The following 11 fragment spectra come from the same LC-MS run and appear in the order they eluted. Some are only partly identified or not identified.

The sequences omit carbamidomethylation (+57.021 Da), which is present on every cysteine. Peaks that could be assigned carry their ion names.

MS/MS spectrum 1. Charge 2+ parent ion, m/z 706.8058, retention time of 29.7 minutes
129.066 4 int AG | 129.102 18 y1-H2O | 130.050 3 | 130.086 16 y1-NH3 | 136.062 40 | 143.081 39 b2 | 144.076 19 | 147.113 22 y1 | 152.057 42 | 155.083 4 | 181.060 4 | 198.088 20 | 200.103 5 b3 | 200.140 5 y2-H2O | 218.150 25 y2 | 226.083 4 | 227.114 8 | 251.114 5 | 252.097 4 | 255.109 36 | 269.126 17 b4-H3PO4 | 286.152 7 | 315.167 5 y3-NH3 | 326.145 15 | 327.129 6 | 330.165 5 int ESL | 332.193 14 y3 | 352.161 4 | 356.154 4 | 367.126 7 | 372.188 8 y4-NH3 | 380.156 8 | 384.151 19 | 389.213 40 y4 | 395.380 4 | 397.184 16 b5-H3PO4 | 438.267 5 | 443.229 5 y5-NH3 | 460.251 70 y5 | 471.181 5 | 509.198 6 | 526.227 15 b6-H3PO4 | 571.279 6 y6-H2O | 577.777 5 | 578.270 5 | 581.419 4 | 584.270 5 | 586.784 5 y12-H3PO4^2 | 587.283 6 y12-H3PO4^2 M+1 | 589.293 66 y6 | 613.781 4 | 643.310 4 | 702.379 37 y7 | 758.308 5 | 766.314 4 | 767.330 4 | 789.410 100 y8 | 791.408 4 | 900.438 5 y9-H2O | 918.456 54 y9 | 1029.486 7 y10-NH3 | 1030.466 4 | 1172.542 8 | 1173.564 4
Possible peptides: {"AAGS[+79.9663]QESLEAGNAK": "99%"}

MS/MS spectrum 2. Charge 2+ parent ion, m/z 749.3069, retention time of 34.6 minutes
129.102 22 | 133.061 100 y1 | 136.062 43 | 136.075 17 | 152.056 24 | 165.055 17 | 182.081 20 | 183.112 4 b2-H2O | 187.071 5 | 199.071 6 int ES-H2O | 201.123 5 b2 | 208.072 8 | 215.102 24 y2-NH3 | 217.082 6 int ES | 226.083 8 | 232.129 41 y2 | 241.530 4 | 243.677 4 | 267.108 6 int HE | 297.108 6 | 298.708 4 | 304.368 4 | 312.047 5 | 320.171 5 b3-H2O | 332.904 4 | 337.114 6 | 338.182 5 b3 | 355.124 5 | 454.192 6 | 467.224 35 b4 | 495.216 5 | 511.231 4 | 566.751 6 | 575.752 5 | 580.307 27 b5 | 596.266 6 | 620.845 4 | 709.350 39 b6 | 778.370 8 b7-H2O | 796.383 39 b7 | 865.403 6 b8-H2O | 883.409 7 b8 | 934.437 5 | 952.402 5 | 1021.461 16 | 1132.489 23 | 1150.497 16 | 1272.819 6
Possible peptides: {"ISHELESSS[+79.9663]SEVN": "60%", "ISHELESSSS[+79.9663]EVN": "35%"}
The site of the modification is ambiguous.

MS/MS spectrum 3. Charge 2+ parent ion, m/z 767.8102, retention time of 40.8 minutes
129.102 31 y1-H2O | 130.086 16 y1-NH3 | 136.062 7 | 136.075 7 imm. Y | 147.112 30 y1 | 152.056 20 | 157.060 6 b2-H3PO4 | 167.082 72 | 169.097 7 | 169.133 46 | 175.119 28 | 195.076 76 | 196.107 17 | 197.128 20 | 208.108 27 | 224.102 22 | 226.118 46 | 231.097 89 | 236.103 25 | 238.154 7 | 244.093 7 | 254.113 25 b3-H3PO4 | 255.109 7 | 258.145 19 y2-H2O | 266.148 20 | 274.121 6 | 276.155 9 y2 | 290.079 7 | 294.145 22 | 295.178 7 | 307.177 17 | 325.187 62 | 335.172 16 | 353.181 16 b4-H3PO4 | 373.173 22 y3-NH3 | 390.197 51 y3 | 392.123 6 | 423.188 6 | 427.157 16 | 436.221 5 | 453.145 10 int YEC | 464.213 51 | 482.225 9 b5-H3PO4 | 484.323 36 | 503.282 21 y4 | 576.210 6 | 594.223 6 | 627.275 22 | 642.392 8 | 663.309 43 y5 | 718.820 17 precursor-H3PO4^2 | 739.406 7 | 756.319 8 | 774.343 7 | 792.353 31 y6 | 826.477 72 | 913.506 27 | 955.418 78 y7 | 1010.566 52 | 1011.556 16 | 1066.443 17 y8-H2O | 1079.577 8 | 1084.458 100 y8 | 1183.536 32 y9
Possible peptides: {"SS[+79.9663]PVEYECINEK": "90%", "S[+79.9663]SPVEYECINEK": "10%"}
The site of the modification is ambiguous.

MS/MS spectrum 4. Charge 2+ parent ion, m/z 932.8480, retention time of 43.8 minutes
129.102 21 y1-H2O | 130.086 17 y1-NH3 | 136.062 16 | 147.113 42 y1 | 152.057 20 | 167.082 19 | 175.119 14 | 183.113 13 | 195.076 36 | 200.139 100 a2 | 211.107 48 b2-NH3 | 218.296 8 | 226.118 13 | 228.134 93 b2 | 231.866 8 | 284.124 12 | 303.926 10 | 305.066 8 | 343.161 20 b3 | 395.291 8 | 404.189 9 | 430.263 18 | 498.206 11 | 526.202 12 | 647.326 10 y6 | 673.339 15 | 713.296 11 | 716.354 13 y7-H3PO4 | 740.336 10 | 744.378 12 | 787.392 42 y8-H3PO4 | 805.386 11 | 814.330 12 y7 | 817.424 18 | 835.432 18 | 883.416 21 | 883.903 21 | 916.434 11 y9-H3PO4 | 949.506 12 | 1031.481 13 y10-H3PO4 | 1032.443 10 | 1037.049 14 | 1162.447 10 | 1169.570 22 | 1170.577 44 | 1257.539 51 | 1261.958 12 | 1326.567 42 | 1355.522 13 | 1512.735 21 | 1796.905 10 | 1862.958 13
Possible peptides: {"NLDPS[+79.9663]EDEAS[+79.9663]GNESIK": "70%", "NLDPS[+79.9663]EDEASGNES[+79.9663]IK": "25%"}
The site of the modification is ambiguous.

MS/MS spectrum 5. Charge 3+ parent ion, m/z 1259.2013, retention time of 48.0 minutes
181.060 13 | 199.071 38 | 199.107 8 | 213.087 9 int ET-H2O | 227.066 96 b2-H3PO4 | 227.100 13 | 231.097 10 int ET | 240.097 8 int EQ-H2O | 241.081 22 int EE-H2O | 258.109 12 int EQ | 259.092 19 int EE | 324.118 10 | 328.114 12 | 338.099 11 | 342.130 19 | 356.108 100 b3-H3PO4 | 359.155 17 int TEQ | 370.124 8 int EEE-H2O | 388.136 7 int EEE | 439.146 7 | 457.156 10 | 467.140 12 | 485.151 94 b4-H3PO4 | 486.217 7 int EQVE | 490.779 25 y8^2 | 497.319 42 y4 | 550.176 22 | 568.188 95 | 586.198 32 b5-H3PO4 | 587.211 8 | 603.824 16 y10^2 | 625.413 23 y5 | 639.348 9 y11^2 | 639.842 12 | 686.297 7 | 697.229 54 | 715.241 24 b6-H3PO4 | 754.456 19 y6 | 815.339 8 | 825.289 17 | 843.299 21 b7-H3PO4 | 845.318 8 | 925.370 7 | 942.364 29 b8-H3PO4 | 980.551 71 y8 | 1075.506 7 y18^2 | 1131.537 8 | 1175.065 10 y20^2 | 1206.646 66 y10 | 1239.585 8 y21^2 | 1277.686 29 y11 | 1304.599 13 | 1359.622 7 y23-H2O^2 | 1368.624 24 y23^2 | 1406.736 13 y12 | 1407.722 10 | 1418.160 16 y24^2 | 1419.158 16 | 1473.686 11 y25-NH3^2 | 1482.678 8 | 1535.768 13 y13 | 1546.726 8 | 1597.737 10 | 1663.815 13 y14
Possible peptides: {"[+42.0106]-S[+79.9663]DEETEQVEEEAQEEEVQEEAPEPEEKPRPK": "99%"}

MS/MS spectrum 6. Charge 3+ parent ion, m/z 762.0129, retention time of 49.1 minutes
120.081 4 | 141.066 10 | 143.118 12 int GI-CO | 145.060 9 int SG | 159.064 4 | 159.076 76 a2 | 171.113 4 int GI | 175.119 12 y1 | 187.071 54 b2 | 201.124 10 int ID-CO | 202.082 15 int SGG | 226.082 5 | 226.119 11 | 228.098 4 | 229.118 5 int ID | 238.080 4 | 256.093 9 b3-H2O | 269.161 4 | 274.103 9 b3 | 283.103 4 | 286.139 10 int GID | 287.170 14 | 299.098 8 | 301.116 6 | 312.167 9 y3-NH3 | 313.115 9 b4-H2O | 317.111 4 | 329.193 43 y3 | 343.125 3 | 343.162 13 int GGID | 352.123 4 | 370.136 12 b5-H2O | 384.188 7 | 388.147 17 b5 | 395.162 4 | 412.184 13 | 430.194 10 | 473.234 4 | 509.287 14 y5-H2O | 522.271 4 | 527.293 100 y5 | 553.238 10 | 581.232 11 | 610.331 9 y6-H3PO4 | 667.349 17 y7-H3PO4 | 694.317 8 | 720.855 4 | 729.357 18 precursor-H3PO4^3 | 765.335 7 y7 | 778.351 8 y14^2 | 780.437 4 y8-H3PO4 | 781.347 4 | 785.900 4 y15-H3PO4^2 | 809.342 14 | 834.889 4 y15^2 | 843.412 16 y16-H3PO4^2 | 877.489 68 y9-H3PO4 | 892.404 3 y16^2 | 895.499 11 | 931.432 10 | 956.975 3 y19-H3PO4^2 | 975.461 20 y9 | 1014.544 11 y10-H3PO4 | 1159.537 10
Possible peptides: {"DASGGIDLGEEQHPLGT[+79.9663]PTPGR": "98%"}

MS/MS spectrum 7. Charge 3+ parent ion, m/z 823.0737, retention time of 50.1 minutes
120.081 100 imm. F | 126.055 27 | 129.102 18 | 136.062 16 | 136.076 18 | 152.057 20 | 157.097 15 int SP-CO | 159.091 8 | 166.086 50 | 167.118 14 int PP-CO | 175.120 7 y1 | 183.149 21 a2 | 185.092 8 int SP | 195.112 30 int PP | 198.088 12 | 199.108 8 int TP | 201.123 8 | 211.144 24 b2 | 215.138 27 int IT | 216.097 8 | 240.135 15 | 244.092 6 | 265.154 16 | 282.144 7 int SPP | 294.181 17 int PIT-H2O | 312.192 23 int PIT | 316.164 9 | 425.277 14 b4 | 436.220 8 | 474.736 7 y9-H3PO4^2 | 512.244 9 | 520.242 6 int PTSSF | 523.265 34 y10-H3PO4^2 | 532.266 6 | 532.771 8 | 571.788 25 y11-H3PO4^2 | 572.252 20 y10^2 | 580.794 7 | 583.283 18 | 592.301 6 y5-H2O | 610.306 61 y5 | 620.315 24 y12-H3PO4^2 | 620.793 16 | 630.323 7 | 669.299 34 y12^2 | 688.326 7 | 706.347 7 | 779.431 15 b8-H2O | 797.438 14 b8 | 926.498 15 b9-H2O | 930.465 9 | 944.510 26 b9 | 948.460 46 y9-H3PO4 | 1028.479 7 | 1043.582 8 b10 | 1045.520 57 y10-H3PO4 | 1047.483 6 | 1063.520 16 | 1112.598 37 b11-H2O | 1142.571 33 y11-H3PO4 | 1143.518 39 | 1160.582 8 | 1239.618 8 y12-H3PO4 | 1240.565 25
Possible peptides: {"IPITPTSSFVSPPPPTAS[+79.9663]PHSNR": "90%", "IPITPTSSFVSPPPPT[+79.9663]ASPHSNR": "5%"}
The site of the modification is ambiguous.

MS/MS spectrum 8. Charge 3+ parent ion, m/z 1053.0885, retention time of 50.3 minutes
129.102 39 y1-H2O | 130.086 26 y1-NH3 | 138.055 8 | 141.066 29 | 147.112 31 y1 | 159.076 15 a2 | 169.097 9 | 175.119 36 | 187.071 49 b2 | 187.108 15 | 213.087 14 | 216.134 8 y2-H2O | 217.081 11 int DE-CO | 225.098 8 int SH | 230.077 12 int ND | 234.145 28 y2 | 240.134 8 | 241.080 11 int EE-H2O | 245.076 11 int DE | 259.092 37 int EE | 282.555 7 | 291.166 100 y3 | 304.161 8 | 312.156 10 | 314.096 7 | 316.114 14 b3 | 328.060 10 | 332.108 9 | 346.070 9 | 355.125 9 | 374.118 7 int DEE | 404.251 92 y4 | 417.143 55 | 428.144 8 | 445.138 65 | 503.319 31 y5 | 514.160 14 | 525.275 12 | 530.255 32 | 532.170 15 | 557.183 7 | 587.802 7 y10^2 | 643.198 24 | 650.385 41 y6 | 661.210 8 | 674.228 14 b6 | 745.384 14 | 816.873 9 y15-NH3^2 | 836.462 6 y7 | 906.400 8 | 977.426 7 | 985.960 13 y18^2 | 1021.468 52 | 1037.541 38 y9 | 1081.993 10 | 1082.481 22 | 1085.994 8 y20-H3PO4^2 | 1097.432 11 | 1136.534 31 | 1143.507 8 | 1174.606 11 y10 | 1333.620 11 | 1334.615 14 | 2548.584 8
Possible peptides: {"ADEENDSQMS[+79.9663]PSHSSADDHSNWFVIGSK": "85%", "ADEENDS[+79.9663]QMSPSHSSADDHSNWFVIGSK": "5%"}
The site of the modification is ambiguous.

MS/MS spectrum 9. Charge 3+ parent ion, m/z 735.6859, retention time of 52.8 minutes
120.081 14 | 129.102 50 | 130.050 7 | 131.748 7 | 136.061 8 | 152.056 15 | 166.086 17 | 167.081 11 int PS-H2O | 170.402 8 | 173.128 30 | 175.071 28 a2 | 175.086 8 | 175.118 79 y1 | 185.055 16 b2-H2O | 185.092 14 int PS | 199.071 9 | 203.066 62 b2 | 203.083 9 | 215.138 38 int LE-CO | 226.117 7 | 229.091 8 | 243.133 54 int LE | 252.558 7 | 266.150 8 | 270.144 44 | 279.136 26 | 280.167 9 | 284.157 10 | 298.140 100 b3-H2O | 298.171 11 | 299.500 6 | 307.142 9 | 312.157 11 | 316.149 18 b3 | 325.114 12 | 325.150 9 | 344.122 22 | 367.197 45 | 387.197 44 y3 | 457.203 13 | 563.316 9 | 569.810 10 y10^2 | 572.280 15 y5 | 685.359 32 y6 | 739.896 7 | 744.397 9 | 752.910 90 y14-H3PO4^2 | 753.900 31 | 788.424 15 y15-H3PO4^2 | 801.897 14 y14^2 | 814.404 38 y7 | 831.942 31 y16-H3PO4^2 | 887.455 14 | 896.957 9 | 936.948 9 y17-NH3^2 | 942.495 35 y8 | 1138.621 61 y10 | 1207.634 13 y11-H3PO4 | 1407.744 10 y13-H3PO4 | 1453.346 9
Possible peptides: {"DSLESAPSLS[+79.9663]PVKELNAPDR": "90%", "DSLESAPS[+79.9663]LSPVKELNAPDR": "5%"}
The site of the modification is ambiguous.

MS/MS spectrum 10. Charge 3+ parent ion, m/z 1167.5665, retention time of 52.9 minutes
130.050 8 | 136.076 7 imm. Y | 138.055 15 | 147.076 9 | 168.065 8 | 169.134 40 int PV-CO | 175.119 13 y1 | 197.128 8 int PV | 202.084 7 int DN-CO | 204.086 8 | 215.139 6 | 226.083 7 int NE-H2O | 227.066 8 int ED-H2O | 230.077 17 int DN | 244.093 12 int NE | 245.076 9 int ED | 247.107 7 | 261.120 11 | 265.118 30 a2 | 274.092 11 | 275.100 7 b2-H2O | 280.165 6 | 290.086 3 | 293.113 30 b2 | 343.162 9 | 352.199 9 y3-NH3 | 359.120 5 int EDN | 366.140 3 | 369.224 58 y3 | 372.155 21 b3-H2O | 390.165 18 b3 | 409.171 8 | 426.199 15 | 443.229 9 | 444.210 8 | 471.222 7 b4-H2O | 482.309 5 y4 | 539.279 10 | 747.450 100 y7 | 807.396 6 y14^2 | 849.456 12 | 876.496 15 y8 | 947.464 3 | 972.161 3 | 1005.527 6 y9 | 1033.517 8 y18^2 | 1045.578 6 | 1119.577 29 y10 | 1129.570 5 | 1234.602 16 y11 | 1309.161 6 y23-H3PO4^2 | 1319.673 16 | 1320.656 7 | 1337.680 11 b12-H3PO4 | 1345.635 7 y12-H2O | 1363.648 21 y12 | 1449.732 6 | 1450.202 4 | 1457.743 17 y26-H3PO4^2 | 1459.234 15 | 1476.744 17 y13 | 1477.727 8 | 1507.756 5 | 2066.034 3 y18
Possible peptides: {"EYPVPSLPTRQS[+79.9663]PLQNHLEDNEEPPALPPR": "85%", "EYPVPSLPT[+79.9663]RQSPLQNHLEDNEEPPALPPR": "10%"}
The site of the modification is ambiguous.

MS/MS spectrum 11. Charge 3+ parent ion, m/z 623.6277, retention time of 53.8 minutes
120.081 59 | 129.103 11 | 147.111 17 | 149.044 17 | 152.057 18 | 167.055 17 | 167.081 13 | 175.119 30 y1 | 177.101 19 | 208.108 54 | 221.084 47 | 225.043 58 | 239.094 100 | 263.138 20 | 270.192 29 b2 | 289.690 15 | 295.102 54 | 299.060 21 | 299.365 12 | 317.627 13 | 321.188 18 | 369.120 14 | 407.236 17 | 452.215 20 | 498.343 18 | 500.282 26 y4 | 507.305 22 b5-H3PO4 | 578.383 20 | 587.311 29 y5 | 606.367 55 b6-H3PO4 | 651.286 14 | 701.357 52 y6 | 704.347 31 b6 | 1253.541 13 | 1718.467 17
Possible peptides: {"RIPS[+79.9663]AVSS[+79.9663]PLNSPLDR": "75%", "RIPS[+79.9663]AVS[+79.9663]SPLNSPLDR": "15%"}
The site of the modification is ambiguous.

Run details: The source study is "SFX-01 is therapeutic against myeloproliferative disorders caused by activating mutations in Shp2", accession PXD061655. Organism(s): Mus musculus. The sample: material: CD11b+ myeloid bone marrow cells; genotype: Ptpn11 D61G heterozygous; time: 2 h; medium: serum-free medium; extract: TiO2-enriched phosphopeptides. The enzyme used for digestion was trypsin. Instrument = Q Exactive.